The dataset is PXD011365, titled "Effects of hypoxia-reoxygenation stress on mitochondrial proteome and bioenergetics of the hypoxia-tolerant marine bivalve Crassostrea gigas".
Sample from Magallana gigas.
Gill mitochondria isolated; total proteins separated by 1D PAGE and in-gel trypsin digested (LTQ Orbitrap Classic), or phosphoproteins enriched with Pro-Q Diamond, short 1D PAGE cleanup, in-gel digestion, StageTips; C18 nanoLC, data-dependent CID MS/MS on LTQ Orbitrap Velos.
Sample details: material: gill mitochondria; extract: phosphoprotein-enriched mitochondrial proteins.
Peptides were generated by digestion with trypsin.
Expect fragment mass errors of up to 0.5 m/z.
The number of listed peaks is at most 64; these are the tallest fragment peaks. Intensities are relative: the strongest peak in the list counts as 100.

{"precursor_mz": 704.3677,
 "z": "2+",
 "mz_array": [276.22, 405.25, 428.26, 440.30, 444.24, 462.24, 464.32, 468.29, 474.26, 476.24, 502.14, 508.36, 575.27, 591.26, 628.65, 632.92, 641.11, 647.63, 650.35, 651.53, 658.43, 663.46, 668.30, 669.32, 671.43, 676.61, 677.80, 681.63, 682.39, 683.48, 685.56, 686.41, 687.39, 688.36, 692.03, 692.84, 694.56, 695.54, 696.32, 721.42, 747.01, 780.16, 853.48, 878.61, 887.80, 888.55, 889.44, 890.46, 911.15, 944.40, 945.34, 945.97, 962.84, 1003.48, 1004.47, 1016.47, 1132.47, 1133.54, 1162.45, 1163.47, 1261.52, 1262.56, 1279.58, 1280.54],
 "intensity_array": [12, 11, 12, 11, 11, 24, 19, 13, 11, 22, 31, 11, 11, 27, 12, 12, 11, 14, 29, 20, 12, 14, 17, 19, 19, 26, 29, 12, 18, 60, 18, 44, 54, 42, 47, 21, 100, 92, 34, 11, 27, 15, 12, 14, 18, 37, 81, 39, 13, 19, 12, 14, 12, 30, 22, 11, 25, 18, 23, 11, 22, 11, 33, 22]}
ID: KFENPAAGEAFVK - 0.99
PTMs: none; Molecular formula: C65H98N16O19; Theoretical neutral mass: 1406.7194 Da; Intensity explained: 36%; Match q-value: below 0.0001
Peak identities: {"276.22": "b2", "405.25": "b3", "464.32": "y4", "502.14": "b4-NH3 or y10 2+", "508.36": "b10 2+", "575.27": "y5-H2O", "650.35": "y6", "669.32": "b6-H2O", "687.39": "b6", "721.42": "y7", "889.44": "y9", "890.46": "y9 M+1", "944.40": "b9", "945.34": "b9 M+1", "1003.48": "y10", "1004.47": "y10 M+1", "1132.47": "y11", "1133.54": "y11 M+1", "1162.45": "b11", "1163.47": "b11 M+1", "1261.52": "b12", "1279.58": "y12", "1280.54": "y12 M+1"}